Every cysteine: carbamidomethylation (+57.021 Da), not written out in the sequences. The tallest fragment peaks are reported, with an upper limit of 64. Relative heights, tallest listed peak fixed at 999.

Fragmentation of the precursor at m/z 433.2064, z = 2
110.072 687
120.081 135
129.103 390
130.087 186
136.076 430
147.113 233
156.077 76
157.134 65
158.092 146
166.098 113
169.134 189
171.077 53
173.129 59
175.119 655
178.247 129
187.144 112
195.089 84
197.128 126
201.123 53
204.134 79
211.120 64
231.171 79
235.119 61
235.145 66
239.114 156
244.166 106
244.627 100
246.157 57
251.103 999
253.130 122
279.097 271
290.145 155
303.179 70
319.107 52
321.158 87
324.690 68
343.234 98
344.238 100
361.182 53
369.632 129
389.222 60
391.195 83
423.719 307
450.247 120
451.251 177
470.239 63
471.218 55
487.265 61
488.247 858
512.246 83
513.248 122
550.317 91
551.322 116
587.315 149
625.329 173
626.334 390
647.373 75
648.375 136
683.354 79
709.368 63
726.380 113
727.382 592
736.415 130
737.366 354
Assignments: imm. Y (136.076), y1-NH3 (158.092), y1 (175.119), y4++ (244.627), a2 (251.103), b2 (279.097), y2 (290.145), y3 (391.195), y4-H2O (470.239), y4-NH3 (471.218), y4 (488.247), y5 (587.315)
Peptide: DYVPTN[Deamidated]R (confidence 0.99)
Modified residues: deamidation on N6
Chemical formula: C37H56N10O14
Calculated mass: 864.3977 Da
Explained intensity: 35%
Cleavages seen: 5 of 6
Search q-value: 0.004
Precursor neutral mass: 864.398 Da
Order not fixed by the main ion series: D1-Y2

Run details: Biological source: Moorella thermoacetica ATCC 39073. Sample conditions: strain: ATCC 39073. Enzyme: trypsin. Acquired on Orbitrap Fusion Lumos with HCD.